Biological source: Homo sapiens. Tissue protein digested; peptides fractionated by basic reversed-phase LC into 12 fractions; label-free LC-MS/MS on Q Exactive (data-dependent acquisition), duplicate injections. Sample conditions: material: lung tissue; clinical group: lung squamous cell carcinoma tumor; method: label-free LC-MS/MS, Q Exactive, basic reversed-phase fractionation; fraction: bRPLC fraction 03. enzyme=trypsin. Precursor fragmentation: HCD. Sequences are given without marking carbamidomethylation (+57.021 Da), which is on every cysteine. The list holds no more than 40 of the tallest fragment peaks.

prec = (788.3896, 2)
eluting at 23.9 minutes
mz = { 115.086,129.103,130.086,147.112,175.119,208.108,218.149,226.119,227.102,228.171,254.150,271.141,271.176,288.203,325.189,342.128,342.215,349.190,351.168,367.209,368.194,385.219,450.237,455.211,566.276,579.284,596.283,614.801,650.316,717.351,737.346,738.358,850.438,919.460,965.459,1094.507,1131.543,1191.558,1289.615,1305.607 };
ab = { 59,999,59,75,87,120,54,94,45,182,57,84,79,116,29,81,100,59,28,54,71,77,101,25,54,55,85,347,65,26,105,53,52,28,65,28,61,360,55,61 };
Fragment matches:
mz,ion
147.112,y1
218.149,y2
349.190,y3
450.237,y4
579.284,y5
650.316,y6
737.346,y7
850.438,y8
965.459,y9
1094.507,y10
1191.558,y11
596.283,y11^2+
1305.607,y12
717.351,y13^2+
271.176,b2
385.219,b3
129.103,y1-18
130.086,y1-17
254.150,b2-17
367.209,b3-18
368.194,b3-17
115.086,a1
342.128,int PED
455.211,int PEDL
Likeliest peptide: [+43.0058]-VKNPEDLSAETMAK, confident
Modifications: carbamylation on the N-terminus
Formula: C65H110N18O25S
Precursor mass error: +2.3 ppm
Bonds covered: 13 of 13
Protein match: Protein phosphatase methylesterase 1 (PPME1, Q9Y570)
Protein positions: 120-133
Species: Homo sapiens